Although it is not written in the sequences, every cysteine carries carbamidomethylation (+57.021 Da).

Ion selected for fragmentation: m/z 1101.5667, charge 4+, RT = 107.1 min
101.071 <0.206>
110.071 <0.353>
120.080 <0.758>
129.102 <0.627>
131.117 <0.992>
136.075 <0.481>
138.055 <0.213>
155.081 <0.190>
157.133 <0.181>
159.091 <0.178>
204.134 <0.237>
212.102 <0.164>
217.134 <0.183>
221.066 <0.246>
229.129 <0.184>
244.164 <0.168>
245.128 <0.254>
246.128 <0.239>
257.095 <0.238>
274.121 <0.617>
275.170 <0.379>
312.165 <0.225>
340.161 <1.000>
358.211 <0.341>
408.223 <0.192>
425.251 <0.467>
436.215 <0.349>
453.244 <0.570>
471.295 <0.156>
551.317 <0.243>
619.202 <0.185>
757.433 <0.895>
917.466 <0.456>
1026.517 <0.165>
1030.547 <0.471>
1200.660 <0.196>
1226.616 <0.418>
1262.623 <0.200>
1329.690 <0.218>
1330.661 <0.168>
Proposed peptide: LCPGGQLPFLLYGTEVHTDTNKIEEFLEAVLCPPRYPK with an M+1 precursor
Certainty: 55%
Precursor neutral mass: 4402.238 Da (M+1 peak)
What each peak is:
  101.071 imm(Q)
  110.071 imm(H)
  120.080 imm(F)
  129.102 y1-H2O
  136.075 imm(Y)
  212.102 int. PGG
  244.164 y2
  246.128 a2
  274.121 b2
  340.161 int. PGGQ
  358.211 int. LPF
  453.244 int. PGGQL
  471.295 int. LPFL
  757.433 y6
  917.466 y7
  1030.547 y8
  1200.660 y10
  1329.690 y11

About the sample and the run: Sample origin: Homo sapiens. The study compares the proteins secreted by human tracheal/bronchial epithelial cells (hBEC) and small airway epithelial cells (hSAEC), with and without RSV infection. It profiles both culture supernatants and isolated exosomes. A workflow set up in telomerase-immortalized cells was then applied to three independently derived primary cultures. Proteolysis: trypsin. Which fragmentation method? HCD.